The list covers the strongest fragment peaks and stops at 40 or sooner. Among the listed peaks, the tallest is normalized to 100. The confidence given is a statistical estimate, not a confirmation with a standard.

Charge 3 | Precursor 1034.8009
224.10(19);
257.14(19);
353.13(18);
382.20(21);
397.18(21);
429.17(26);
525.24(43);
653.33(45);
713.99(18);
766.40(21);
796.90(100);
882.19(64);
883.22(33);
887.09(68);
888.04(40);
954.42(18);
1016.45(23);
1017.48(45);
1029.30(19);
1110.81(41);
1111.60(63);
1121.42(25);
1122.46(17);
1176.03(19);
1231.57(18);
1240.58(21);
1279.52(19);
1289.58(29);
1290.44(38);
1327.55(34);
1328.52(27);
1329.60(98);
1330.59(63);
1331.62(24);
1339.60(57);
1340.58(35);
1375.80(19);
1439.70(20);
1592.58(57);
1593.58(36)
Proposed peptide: no reliable match
Measured neutral mass: 3101.381 Da

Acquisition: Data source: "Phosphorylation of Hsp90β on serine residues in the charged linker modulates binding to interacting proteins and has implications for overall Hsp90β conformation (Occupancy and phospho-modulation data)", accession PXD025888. Source species: Homo sapiens. Source instrument: Orbitrap Fusion. Fragment masses are of low resolution, good to about 0.5 m/z.